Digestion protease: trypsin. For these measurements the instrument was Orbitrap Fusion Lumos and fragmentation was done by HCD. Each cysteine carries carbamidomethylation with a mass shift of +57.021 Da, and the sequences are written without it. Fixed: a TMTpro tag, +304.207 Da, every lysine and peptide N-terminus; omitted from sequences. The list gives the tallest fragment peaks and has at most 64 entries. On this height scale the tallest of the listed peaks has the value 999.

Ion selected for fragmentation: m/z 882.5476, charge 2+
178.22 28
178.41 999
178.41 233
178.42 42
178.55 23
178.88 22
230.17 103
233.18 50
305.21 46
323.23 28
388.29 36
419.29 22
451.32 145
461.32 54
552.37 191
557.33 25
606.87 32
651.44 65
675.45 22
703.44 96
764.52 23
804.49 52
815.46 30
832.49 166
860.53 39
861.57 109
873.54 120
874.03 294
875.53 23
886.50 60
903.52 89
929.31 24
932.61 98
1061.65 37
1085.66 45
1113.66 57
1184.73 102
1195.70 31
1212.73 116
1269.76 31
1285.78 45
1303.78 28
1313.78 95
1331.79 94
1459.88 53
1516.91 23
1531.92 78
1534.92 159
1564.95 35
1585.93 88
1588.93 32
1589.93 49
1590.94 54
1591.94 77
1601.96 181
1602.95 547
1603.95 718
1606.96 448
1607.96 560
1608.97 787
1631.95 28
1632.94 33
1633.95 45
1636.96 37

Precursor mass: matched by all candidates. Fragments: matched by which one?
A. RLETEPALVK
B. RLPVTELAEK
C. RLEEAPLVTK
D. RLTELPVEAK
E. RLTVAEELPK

The answer is C. Matches (b and y ions) = 7 for A, 5 for B, 17 for C, 6 for D and 5 for E.

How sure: 99%
Annotation: 451.32 is y1 | 552.37 is y2 | 651.44 is y3 | 764.52 is y4 | 861.57 is y5 | 932.61 is y6 | 1061.65 is y7 | 1303.78 is y9 | 461.32 is b1 | 703.44 is b3 | 832.49 is b4 | 903.52 is b5 | 1113.66 is b7 | 557.33 is b7++ | 1212.73 is b8 | 606.87 is b8++ | 1313.78 is b9 | 1285.78 is y9-H2O | 815.46 is b4-NH3 | 886.50 is b5-NH3 | 1195.70 is b8-NH3 | 675.45 is a3 | 804.49 is a4 | 875.53 is a5 | 1085.66 is a7 | 1184.73 is a8 | 873.54 is precursor-H2O++ | 874.03 is precursor-NH3++ | 305.21 is whole tag